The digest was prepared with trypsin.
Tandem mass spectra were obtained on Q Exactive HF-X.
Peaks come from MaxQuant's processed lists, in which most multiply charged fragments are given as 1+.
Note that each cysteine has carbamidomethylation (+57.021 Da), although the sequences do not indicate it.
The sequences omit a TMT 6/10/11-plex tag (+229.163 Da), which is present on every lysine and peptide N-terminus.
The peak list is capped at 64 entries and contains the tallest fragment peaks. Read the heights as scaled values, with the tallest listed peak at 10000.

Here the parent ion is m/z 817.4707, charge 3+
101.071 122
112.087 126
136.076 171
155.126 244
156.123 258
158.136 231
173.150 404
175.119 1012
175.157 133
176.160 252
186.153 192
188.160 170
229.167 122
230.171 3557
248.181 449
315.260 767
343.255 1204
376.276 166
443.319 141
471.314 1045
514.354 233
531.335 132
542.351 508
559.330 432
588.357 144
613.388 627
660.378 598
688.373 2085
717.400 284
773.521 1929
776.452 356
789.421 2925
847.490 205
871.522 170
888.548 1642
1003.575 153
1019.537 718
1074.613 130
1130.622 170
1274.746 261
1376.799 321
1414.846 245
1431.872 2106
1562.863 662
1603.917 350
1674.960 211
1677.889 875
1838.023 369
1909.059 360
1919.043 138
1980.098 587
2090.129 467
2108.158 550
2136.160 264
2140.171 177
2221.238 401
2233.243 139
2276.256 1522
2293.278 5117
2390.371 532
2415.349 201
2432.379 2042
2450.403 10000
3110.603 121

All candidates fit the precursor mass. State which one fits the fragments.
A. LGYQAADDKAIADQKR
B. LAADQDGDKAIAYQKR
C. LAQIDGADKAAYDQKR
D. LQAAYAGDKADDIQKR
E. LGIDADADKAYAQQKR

Pick D, LQAAYAGDKADDIQKR. A count of matched b and y ions gives 5 for A, 5 for B, 7 for C, 23 for D and 5 for E.

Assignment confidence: 0.99
Explained peaks: 175.119 y1, 773.521 y4, 888.548 y5, 1003.575 y6, 1074.613 y7, 1431.872 y8, 1603.917 y10, 1674.960 y11, 1838.023 y12, 1909.059 y13, 1980.098 y14, 2108.158 y15, 343.255 b1, 471.314 b2, 542.351 b3, 613.388 b4, 776.452 b5, 847.490 b6, 1019.537 b8, 1376.799 b9, 1562.863 b11, 1677.889 b12, 1919.043 b14, 871.522 y5-NH3, 1414.846 y8-NH3, 2090.129 y15-H2O, 315.260 a1, 443.319 a2, 514.354 a3, 2450.403 prec, 101.071 imm. Q, 112.087 imm. R-NH3, 136.076 imm. Y, 230.171 intact tag